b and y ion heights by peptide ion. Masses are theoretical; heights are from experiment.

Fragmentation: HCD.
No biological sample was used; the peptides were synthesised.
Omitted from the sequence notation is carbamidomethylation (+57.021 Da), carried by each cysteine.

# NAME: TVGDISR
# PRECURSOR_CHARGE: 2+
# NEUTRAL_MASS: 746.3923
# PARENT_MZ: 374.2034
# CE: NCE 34
#1 [175.119, 100] y_1
#2 [201.123, 12] b_2
#3 [258.145, 8] b_3
#4 [373.172, 4] b_4
#5 [375.235, 95] y_3
#6 [486.256, 6] b_5
END

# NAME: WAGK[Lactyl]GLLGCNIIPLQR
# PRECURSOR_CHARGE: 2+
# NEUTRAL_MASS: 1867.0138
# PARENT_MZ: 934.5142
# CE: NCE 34
#1 [175.119, 11] y_1
#2 [258.124, 8] b_2
#3 [303.178, 5] y_2
#4 [315.145, 5] b_3
#5 [416.262, 2] y_3
#6 [513.314, 100] y_4
#7 [515.261, 3] b_4
#8 [572.283, 3] b_5
#9 [626.398, 16] y_5
#10 [685.367, 5] b_6
#11 [739.482, 4] y_6
#12 [798.451, 3] b_7
#13 [853.525, 8] y_7
#14 [855.472, 1] b_8
#15 [1070.578, 10] y_9
#16 [1353.767, 9] y_12
#17 [1610.905, 3] y_14
END

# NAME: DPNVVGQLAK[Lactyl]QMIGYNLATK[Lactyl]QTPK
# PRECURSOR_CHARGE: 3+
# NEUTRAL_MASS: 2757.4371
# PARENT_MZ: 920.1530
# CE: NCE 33
#1 [147.113, 100] y_1
#2 [213.087, 72] b_2
#3 [244.166, 67] y_2
#4 [327.130, 42] b_3
#5 [426.198, 55] b_4
#6 [525.267, 71] b_5
#7 [547.796, 47] b_10²⁺
#8 [677.345, 54] b_12²⁺
#9 [774.436, 57] y_6
#10 [845.473, 87] y_7
#11 [894.468, 71] b_9
#12 [1072.600, 54] y_9
#13 [1292.684, 92] y_11
#14 [1306.673, 45] b_23²⁺
END

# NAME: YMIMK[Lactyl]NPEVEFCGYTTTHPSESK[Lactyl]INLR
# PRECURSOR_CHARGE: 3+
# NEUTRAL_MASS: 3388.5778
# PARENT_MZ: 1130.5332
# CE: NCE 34
#1 [175.119, 42] y_1
#2 [295.111, 50] b_2
#3 [408.195, 28] b_3
#4 [802.478, 12] y_6
#5 [1115.605, 100] y_9
#6 [1252.664, 30] y_10
END

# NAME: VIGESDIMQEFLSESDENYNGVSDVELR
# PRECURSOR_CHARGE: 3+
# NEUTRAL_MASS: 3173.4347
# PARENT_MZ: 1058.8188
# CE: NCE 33
#1 [175.119, 30] y_1
#2 [213.160, 15] b_2
#3 [270.181, 7] b_3
#4 [288.203, 55] y_2
#5 [399.224, 7] b_4
#6 [417.246, 38] y_3
#7 [516.314, 52] y_4
#8 [601.283, 21] b_6
#9 [631.341, 18] y_5
#10 [714.367, 15] b_7
#11 [718.373, 100] y_6
#12 [817.441, 16] y_7
#13 [845.407, 7] b_8
#14 [874.463, 70] y_8
#15 [973.466, 13] b_9
#16 [988.506, 89] y_9
#17 [1102.509, 23] b_10
#18 [1151.569, 44] y_10
#19 [1249.577, 11] b_11
#20 [1265.612, 24] y_11
#21 [1362.661, 5] b_12
#22 [1394.655, 14] y_12
#23 [1509.682, 11] y_13
#24 [1596.714, 15] y_14
#25 [1812.788, 9] y_16
END

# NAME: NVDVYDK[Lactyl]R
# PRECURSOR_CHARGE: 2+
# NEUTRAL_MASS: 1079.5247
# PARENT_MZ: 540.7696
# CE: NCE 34
#1 [175.119, 23] y_1
#2 [214.119, 21] b_2
#3 [327.166, 1] y_4²⁺
#4 [329.146, 15] b_3
#5 [375.235, 59] y_2
#6 [428.214, 1] b_4
#7 [434.214, 1] y_6²⁺
#8 [483.748, 1] y_7²⁺
#9 [490.262, 10] y_3
#10 [653.325, 29] y_4
#11 [752.394, 28] y_5
#12 [867.421, 100] y_6
#13 [966.489, 2] y_7
END

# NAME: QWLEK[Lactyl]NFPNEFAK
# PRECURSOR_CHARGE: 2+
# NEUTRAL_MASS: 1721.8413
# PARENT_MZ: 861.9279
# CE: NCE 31
#1 [147.113, 80] y_1
#2 [218.150, 39] y_2
#3 [353.182, 5] y_6²⁺
#4 [365.218, 48] y_3
#5 [428.229, 26] b_3
#6 [436.219, 3] b_6²⁺
#7 [494.261, 37] y_4
#8 [509.753, 5] b_7²⁺
#9 [583.796, 1] y_9²⁺
#10 [608.304, 14] y_5
#11 [648.317, 7] y_10²⁺
#12 [679.822, 2] b_10²⁺
#13 [705.357, 100] y_6
#14 [753.357, 3] b_11²⁺
#15 [797.899, 1] y_12²⁺
#16 [852.425, 52] y_7
#17 [871.431, 1] b_6
#18 [966.468, 54] y_8
#19 [1166.584, 31] y_9
#20 [1295.627, 40] y_10
#21 [1408.711, 24] y_11
#22 [1576.743, 6] b_12
END

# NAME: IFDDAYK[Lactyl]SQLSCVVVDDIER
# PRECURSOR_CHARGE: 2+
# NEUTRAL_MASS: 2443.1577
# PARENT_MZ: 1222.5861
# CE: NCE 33
#1 [175.119, 100] y_1
#2 [376.187, 32] b_3
#3 [417.246, 71] y_3
#4 [532.273, 50] y_4
#5 [746.368, 37] y_6
#6 [845.436, 41] y_7
END

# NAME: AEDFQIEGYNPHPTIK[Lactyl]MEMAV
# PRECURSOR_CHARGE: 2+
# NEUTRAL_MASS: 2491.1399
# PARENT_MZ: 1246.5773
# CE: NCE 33
#1 [201.087, 55] b_2
#2 [316.114, 100] b_3
#3 [463.182, 29] b_4
#4 [591.241, 30] b_5
#5 [704.325, 26] b_6
#6 [1228.606, 16] y_10
#7 [1325.659, 18] y_11
#8 [1439.702, 14] y_12
#9 [1659.787, 15] y_14
#10 [1788.829, 20] y_15
END

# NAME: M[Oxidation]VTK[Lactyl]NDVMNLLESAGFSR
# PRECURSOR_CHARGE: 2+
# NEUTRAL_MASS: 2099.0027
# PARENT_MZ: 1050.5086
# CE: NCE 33
#1 [175.119, 37] y_1
#2 [247.111, 64] b_2
#3 [262.151, 11] y_2
#4 [348.159, 24] b_3
#5 [409.219, 7] y_3
#6 [466.241, 31] y_4
#7 [537.278, 20] y_5
#8 [548.275, 3] b_4
#9 [624.310, 81] y_6
#10 [662.318, 5] b_5
#11 [753.353, 56] y_7
#12 [777.345, 7] b_6
#13 [866.437, 65] y_8
#14 [876.413, 7] b_7
#15 [979.521, 33] y_9
#16 [1093.564, 60] y_10
#17 [1224.604, 100] y_11
#18 [1234.581, 5] b_10
#19 [1323.673, 56] y_12
#20 [1438.699, 43] y_13
#21 [1552.742, 66] y_14
#22 [1563.739, 5] b_13
#23 [1752.859, 20] y_15
#24 [1853.906, 16] y_16
END

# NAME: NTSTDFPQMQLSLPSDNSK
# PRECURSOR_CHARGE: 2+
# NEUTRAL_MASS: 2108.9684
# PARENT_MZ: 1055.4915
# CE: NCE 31
#1 [147.113, 26] y_1
#2 [216.098, 29] b_2
#3 [303.130, 7] b_3
#4 [348.188, 13] y_3
#5 [404.178, 1] b_4
#6 [519.205, 12] b_5
#7 [550.247, 4] y_5
#8 [647.299, 100] y_6
#9 [666.273, 8] b_6
#10 [722.859, 9] y_13²⁺
#11 [760.384, 11] y_7
#12 [763.326, 2] b_7
#13 [796.393, 3] y_14²⁺
#14 [847.416, 29] y_8
#15 [891.384, 17] b_8
#16 [960.500, 7] y_9
#17 [1022.425, 2] b_9
#18 [1088.558, 18] y_10
#19 [1219.599, 17] y_11
#20 [1263.567, 3] b_11
#21 [1347.657, 2] y_12
#22 [1350.599, 1] b_12
#23 [1444.710, 29] y_13
#24 [1463.683, 1] b_13
#25 [1807.853, 3] y_16
END

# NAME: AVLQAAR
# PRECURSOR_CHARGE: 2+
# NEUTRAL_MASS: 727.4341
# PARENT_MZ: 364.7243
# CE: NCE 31
#1 [171.113, 37] b_2
#2 [175.119, 10] y_1
#3 [223.130, 2] y_4²⁺
#4 [246.156, 6] y_2
#5 [279.672, 15] y_5²⁺
#6 [284.197, 3] b_3
#7 [317.193, 32] y_3
#8 [329.206, 2] y_6²⁺
#9 [412.255, 1] b_4
#10 [445.252, 49] y_4
#11 [483.293, 1] b_5
#12 [554.330, 1] b_6
#13 [558.336, 100] y_5
#14 [657.404, 3] y_6
END

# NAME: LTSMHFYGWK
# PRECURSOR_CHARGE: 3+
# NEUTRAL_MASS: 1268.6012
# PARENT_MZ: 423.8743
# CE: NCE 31
#1 [147.113, 78] y_1
#2 [215.139, 24] b_2
#3 [277.142, 1] y_4²⁺
#4 [302.171, 2] b_3
#5 [333.192, 10] y_2
#6 [359.173, 5] b_6²⁺
#7 [390.214, 26] y_3
#8 [419.206, 100] y_6²⁺
#9 [433.212, 1] b_4
#10 [484.726, 30] y_7²⁺
#11 [528.242, 65] y_8²⁺
#12 [553.277, 37] y_4
#13 [570.270, 10] b_5
#14 [578.766, 69] y_9²⁺
#15 [700.345, 49] y_5
#16 [717.339, 1] b_6
#17 [837.404, 45] y_6
#18 [968.445, 17] y_7
#19 [1055.477, 8] y_8
END

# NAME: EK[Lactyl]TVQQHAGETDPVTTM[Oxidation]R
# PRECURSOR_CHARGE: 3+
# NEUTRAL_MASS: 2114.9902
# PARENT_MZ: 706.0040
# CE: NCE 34
#1 [175.119, 18] y_1
#2 [212.105, 2] y_3²⁺
#3 [322.154, 3] y_2
#4 [330.166, 29] b_2
#5 [360.689, 30] y_6²⁺
#6 [418.203, 2] y_7²⁺
#7 [423.202, 11] y_3
#8 [431.214, 12] b_3
#9 [462.233, 2] b_7²⁺
#10 [524.250, 45] y_4
#11 [590.783, 3] b_10²⁺
#12 [597.277, 4] y_11²⁺
#13 [623.318, 19] y_5
#14 [641.307, 13] b_11²⁺
#15 [665.806, 18] y_12²⁺
#16 [720.371, 100] y_6
#17 [729.836, 2] y_13²⁺
#18 [793.865, 6] y_14²⁺
#19 [835.398, 15] y_7
#20 [843.399, 12] y_15²⁺
#21 [893.923, 30] y_16²⁺
#22 [936.445, 14] y_8
#23 [994.495, 2] b_8
#24 [1065.488, 5] y_9
#25 [1122.510, 28] y_10
#26 [1180.559, 2] b_10
#27 [1193.547, 28] y_11
#28 [1330.606, 9] y_12
#29 [1396.634, 5] b_12
#30 [1458.664, 2] y_13
END